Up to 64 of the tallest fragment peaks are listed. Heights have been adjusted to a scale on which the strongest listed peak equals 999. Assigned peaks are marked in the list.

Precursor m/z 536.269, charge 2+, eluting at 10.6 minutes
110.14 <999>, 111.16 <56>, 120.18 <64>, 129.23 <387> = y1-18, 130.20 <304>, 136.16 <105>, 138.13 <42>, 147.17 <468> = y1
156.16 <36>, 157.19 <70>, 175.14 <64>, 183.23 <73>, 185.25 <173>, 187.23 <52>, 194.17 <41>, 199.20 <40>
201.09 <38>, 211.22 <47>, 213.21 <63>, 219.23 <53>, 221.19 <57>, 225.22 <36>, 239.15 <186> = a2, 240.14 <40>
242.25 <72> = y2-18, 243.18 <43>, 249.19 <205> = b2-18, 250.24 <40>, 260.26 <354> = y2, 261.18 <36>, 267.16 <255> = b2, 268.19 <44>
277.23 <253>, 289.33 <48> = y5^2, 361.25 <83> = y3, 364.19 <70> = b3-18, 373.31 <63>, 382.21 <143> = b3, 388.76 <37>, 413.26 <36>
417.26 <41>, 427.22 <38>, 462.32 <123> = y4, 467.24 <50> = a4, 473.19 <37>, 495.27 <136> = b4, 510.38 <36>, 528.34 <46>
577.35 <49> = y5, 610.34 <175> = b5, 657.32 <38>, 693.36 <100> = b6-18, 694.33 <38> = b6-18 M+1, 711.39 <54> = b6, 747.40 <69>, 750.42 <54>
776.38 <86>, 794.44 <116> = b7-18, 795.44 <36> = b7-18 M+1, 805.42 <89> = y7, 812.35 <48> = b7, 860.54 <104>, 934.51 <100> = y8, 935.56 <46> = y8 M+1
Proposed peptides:
1. HEDIDTTLK 0.99
PTMs: none
Share of listed intensity explained: 49%
Backbone bonds with an ion: 8 of 8
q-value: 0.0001
Protein: Prosaposin isoform X1 (408808, A0A7M7GQ60)
Order not fixed by the main ion series: none

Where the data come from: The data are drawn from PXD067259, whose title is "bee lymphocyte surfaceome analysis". The sample derives from Apis mellifera. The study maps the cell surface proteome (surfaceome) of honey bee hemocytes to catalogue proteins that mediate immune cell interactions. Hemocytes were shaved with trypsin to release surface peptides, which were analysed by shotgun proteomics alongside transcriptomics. The sample: material: hemocytes; extract: cell-surface tryptic shaving peptides. Protease for the digest: trypsin. The fragmentation method was HCD, and the measurements were made on Orbitrap Exploris 240. Fragments were measured at unit resolution, so match them within 0.5 m/z.